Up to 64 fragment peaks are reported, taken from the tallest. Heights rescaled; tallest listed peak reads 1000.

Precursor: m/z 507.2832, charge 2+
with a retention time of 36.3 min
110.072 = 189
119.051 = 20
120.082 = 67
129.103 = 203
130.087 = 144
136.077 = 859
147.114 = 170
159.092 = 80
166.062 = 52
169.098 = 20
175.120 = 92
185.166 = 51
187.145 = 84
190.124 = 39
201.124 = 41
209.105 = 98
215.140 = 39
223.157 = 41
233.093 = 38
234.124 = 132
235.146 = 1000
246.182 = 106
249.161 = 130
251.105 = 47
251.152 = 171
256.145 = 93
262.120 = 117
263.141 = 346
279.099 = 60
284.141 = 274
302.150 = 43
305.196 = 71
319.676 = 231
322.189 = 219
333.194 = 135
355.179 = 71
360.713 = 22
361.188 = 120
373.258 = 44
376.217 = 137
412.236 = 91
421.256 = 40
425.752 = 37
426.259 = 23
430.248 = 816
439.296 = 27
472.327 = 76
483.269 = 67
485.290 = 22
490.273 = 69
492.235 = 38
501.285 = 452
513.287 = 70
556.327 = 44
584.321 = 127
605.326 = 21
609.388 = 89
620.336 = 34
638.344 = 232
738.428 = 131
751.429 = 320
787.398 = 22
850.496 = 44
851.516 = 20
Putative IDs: {"YVIHAPWK": 0.99}
PTMs: none; Calculated monoisotopic mass: 1012.5494 Da; Mass error: +2.4 ppm; Cleavages seen: 7 of 7; Source protein: Probable inactive ribonuclease-like protein 13 (RNASE13, Q5GAN3); Residues: 73-80; Organism: Homo sapiens; Measured neutral mass: 1012.552 Da
Explained peaks: 110.072: H immonium, 129.103: y1-18, 130.087: y1-17, 136.077: Y immonium, 147.114: y1, 159.092: W immonium, 169.098: int AP, 209.105: int HA, 223.157: int IH-28, 235.146: a2, 251.152: int IH, 256.145: int PW-28, 263.141: b2, 284.141: int PW, 319.676: y5^2, 322.189: int IHA, 333.194: y2, 355.179: int APW, 376.217: y6^2, 412.236: y3-18, 421.256: int VIHA, 425.752: y7^2, 430.248: y3, 485.290: a4, 492.235: int HAPW, 501.285: y4, 513.287: b4, 556.327: a5, 584.321: b5, 638.344: y5, 751.429: y6, 850.496: y7

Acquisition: In terms of species, the sample is from Homo sapiens. Fragment ions were generated by HCD.